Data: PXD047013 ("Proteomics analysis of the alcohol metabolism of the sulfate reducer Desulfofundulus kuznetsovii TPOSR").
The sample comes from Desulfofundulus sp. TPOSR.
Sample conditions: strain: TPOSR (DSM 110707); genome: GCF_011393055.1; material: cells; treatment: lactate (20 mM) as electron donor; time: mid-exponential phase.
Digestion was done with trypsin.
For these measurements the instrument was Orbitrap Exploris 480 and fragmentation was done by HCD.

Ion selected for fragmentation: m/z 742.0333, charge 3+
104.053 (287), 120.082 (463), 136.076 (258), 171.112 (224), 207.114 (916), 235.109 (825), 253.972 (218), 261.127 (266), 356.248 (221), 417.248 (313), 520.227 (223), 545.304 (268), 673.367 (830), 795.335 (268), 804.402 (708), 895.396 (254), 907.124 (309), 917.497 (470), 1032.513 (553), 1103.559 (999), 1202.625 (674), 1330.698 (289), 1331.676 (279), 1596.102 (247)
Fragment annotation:
417.248: y3 +LER
545.304: y4 +Q
673.367: y5 +Q
804.402: y6 +M
917.497: y7 +L
1032.513: y8 +D
1103.559: y9 +A
1202.625: y10 +V
1330.698: y11 +Q
235.109: b2 +SF
795.335: b7
520.227: b5-H2O
207.114: a2
104.053: imm(M)
120.082: imm(F)
Leading candidate: SFMTAEQVQVADLMQQLER [99%]
Modified residues: none; Bond coverage: 11 of 18; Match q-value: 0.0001; Protein: Endonuclease MutS2 (mutS2, A0A1M6F579); Residues: 564-582; Order not fixed by the main ion series: S1-F2, M3-Q7, L17-R19